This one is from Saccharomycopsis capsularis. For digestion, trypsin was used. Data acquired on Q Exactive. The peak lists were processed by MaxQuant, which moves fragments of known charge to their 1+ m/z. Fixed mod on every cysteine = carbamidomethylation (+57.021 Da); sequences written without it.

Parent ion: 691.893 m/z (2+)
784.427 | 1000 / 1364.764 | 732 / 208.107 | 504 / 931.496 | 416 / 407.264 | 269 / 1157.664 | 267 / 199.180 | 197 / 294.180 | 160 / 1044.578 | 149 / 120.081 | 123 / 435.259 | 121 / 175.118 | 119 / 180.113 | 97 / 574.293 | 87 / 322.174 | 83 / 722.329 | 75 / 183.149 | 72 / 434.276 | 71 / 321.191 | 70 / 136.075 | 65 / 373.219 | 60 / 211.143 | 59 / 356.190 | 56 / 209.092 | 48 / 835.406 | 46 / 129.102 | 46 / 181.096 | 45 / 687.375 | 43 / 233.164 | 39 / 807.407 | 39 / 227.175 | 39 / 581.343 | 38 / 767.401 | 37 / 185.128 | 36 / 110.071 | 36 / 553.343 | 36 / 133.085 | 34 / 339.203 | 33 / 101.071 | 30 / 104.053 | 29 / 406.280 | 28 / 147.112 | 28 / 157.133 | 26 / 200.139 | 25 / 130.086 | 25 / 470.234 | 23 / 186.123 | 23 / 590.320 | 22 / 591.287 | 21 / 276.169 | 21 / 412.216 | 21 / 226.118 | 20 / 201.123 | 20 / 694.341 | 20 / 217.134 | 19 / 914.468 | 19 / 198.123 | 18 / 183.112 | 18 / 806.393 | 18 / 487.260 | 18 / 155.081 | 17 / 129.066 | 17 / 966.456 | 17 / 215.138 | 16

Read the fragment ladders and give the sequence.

The precursor is at m/z 691.893, its charge is 2+, and its neutral mass is 1381.771 Da.

y series, C-terminal residue first, counted from water plus a proton (19.018):
y1 175.118: +156.100 = R
y2 276.169: +101.051 = T
y3 373.219: +97.050 = P
y4 487.260: +114.041 = N
y5 574.293: +87.033 = S
y6 687.375: +113.082 = L/I
y7 784.427: +97.052 = P
y8 931.496: +147.069 = F
y9 1044.578: +113.082 = L/I
y10 1157.664: +113.086 = L/I
MH+ minus the last y ion: 225.11 = possibly P + Q

Reading from the N-terminal end, the b series starts at a proton (1.007):
b2 226.118: +225.111 = possibly P + Q
b3 339.203: +113.085 = L/I

What the steps support is <gap 225.111>LLFPLSNPTR; they leave the rest open. Leu and Ile weigh the same, so both are written L.

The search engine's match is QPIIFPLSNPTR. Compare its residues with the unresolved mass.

225.111 Da is QP, whose residues add up to 225.111.
Total: 1381.772 Da calculated, 1381.771 Da from the precursor.

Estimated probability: 99%
Peak identities: 175.118 [y1]; 276.169 [y2]; 373.219 [y3]; 487.260 [y4]; 574.293 [y5]; 687.375 [y6]; 784.427 [y7]; 931.496 [y8]; 1044.578 [y9]; 1157.664 [y10]; 226.118 [b2]; 339.203 [b3]; 356.190 [y3-NH3]; 470.234 [y4-NH3]; 767.401 [y7-NH3]; 914.468 [y8-NH3]; 208.107 [b2-H2O]; 209.092 [b2-NH3]; 321.191 [b3-H2O]; 322.174 [b3-NH3]; 434.276 [b4-H2O]; 435.259 [b4-NH3]; 581.343 [b5-H2O]; 101.071 [a1]; 198.123 [a2]; 183.112 [int(LS-H2O)]; 183.149 [int(PI-CO)]; 199.180 [int(II-CO)]; 201.123 [int(LS)]; 211.143 [int(PI)]; 227.175 [int(II)]; 412.216 [int(PLSN)]; 120.081 [imm. F]